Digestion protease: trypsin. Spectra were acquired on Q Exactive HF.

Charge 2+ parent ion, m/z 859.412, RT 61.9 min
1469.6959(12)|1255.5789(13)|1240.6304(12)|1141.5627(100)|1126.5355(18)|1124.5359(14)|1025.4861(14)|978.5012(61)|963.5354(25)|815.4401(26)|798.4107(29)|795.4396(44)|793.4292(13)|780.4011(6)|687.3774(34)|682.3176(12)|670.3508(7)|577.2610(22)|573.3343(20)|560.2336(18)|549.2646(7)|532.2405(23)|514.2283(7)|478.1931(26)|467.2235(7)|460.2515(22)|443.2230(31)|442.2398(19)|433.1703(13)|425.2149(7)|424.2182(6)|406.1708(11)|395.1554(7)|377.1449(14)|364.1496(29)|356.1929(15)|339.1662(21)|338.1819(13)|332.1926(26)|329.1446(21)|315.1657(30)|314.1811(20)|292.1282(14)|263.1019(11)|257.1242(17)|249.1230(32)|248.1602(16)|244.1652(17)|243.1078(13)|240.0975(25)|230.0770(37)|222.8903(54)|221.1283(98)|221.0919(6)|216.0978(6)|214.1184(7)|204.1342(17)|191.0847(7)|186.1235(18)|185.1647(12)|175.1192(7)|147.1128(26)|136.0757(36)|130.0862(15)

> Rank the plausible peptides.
{"TFDNVYYQNLQQGK": 0.99}

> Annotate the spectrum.
y9 1141.56 | a2 221.13 | y8 978.50 | int(DN) 230.08 | imm. Y 136.08 | y6 687.38 | b2 249.12 | y4-NH3 443.22 | y3-NH3 315.17 | y7-NH3 798.41 | b3 364.15 | y3 332.19 | y1 147.11 | y7 815.44 | b4 478.19 | b5 577.26 | y4 460.25 | int(DNV) 329.14 | y3-H2O 314.18 | y5 573.33 | y4-H2O 442.24 | b5-NH3 560.23 | y2-H2O 186.12 | y2 204.13 | int(QQ) 257.12 | int(QNL) 356.19 | y1-NH3 130.09 | int(FDN) 377.14 | y9-NH3 1124.54 | int(YQ) 292.13 | int(QN) 243.11 | y12 1469.70 | y10 1240.63 | int(YQN) 406.17 | int(FD) 263.10 | a5 549.26 | int(NV) 214.12 | y6-NH3 670.35

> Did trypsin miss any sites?
No site was missed.

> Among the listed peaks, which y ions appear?
y1, y2, y3, y4, y5, y6, y7, y8, y9, y10 and y12.

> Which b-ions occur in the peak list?
b2, b3, b4 and b5.